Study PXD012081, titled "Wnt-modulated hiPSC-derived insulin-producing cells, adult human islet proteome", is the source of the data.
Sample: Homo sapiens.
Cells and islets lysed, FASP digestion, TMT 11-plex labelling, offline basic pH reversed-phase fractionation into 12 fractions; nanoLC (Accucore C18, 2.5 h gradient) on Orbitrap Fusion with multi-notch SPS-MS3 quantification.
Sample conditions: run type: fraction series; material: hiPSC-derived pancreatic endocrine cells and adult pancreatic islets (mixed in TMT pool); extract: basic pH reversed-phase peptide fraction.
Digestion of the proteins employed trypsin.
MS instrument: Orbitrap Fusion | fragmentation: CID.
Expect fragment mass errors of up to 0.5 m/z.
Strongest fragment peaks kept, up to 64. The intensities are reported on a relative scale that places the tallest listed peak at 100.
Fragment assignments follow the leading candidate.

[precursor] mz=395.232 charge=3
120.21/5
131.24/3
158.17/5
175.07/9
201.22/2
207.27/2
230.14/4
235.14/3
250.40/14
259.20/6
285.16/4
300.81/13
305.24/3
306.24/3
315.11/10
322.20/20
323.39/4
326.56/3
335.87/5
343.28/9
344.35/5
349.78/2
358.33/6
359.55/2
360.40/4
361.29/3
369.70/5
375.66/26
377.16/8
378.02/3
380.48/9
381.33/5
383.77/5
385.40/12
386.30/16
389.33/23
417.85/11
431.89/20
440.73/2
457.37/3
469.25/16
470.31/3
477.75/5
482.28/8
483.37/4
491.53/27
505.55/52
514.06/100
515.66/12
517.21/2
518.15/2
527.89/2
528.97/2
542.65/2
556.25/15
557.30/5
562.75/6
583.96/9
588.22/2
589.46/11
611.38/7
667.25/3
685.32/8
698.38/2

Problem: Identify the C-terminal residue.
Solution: Arginine, written R.

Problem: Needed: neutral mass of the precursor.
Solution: 1182.674 Da, the result of (m/z minus 1.00728) times 3.

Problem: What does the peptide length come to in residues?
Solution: The peptide has 7 residues.

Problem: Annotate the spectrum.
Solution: 175.07 y1+ | 250.40 b2++ | 322.20 y2+ | 343.28 b1+ or y5++ | 358.33 b4++ | 389.33 parent-H2O+++ | 431.89 b5++ | 469.25 y3+ | 470.31 y3+ isotope | 482.28 b2-NH3+ | 505.55 b6++ | 556.25 y4+ | 557.30 y4+ isotope | 611.38 b3-NH3+ | 685.32 y5+

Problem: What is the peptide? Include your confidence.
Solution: [+229.1629]-IRESFFR
How sure: almost certain, 99%
Close rivals: none

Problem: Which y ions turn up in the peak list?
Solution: y1, y2, y3, y4 and y5.

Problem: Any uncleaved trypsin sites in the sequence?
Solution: Missed cleavages: 1; C-terminal to R2.